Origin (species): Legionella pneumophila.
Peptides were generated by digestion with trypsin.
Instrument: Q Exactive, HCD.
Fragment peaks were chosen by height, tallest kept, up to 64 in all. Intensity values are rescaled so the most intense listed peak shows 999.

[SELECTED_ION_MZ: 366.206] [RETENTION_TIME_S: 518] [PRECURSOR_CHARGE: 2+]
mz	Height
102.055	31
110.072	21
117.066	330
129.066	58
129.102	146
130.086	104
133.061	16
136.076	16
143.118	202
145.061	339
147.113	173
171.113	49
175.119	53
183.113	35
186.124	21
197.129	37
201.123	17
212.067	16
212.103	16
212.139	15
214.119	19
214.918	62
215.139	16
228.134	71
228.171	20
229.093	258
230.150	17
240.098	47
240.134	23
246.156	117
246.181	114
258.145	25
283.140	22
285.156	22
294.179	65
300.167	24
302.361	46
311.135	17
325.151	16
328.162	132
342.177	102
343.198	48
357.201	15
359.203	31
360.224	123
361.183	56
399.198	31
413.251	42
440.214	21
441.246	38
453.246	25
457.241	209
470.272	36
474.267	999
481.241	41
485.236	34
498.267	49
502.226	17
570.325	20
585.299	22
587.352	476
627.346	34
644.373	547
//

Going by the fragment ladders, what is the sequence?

Charge 2+ and m/z 366.206 put the neutral mass of the precursor at 730.397 Da.

y ions, from the C-terminus, starting at water plus a proton (19.018):
y1 147.113: +128.095 = K
y2 246.181: +99.068 = V
y3 360.224: +114.043 = N
y4 474.267: +114.043 = N
y5 587.352: +113.085 = L/I
y6 644.373: +57.021 = G
MH+ minus the last y ion: 87.03 = S

b series, read from the N-terminus, starting from a proton (1.007):
b2 145.061: +144.054 = maybe G + S; order not shown
b3 258.145: +113.084 = L/I
b(n) 585.299: +327.154 = a gap of unknown composition
Remainder from the last b ion to MH+ minus water: 128.10 = K

Assigned peptide SGINNVK, theoretical mass 730.397 Da. The steps do not tell L from I, so the letters chosen there are not shown by the ladders.

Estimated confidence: high
Fragment assignments: 147.11 -> y1, 246.18 -> y2, 360.22 -> y3, 474.27 -> y4, 587.35 -> y5, 294.18 -> y5^2+, 644.37 -> y6, 145.06 -> b2, 258.15 -> b3, 585.30 -> b6, 129.10 -> y1-H2O, 130.09 -> y1-NH3, 228.17 -> y2-H2O, 343.20 -> y3-NH3, 457.24 -> y4-NH3, 570.33 -> y5-NH3, 627.35 -> y6-NH3, 240.13 -> b3-H2O, 117.07 -> a2, 230.15 -> a3, 357.20 -> parent-H2O^2+, 143.12 -> internal-GI-CO, 171.11 -> internal-GI, 186.12 -> internal-NV-CO, 214.12 -> internal-NV, 228.13 -> internal-IN, 229.09 -> internal-NN, 285.16 -> internal-GIN, 328.16 -> internal-NNV, 342.18 -> internal-INN, 399.20 -> internal-GINN, 441.25 -> internal-INNV